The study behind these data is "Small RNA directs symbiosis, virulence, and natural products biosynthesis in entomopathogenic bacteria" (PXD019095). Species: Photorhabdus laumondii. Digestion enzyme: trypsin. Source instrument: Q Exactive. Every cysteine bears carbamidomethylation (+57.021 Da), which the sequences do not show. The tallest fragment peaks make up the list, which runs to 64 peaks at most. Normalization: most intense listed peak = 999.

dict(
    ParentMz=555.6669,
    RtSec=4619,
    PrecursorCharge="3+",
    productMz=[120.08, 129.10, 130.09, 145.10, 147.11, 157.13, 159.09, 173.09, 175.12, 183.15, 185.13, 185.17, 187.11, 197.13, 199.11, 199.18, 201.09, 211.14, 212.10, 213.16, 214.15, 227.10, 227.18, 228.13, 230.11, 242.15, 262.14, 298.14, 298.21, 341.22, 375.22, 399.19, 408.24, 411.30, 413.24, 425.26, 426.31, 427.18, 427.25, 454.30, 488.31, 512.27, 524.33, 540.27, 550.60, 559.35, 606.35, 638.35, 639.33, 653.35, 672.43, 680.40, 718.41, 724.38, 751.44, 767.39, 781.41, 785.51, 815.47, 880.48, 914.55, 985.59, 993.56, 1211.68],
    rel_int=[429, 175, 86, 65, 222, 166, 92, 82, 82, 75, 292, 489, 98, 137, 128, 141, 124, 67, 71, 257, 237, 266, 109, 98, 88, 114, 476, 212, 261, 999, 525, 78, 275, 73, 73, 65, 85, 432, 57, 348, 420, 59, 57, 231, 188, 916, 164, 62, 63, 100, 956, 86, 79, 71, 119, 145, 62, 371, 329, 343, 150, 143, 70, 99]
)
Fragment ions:
m/z 147.11: y1 +K
m/z 262.14: y2 +D
m/z 375.22: y3 +L
m/z 488.31: y4 +I
m/z 559.35: y5 +A
m/z 672.43: y6 +L
m/z 785.51: y7 +I
m/z 914.55: y8 +E
m/z 985.59: y9 +A
m/z 1211.68: y11 +PE
m/z 606.35: y11(2+)
m/z 213.16: b2 +LV
m/z 341.22: b3 +Q
m/z 454.30: b4 +I
m/z 680.40: b6 +PE
m/z 751.44: b7 +A
m/z 880.48: b8 +E
m/z 993.56: b9 +I
m/z 129.10: y1-H2O
m/z 130.09: y1-NH3
m/z 718.41: y13-NH3(2+)
m/z 185.17: a2
m/z 426.31: a4
m/z 157.13: LA-CO internal
m/z 173.09: EA-CO internal
m/z 183.15: IP-CO internal
m/z 185.13: LA internal
m/z 199.11: PE-CO internal
m/z 199.18: IL-CO internal
m/z 201.09: EA internal
m/z 211.14: IP internal
m/z 214.15: QI-CO internal
m/z 227.10: PE internal
m/z 227.18: IL internal
m/z 228.13: VQ internal
m/z 242.15: QI internal
m/z 298.14: PEA internal
m/z 298.21: ILA internal
m/z 411.30: ILAI internal
m/z 413.24: AILD internal
m/z 427.18: PEAE internal
m/z 427.25: AEIL internal
m/z 540.27: PEAEI internal
m/z 653.35: PEAEIL internal
Plausible peptides:
  LVQIPEAEILAILDK (99%)
Formula: C77H133N17O23
Precursor error: +1.7 ppm
Protein: Cytoskeleton protein RodZ (rodZ, A0A6L9JID9)
Species: Photorhabdus laumondii
Precursor neutral mass: 1663.979 Da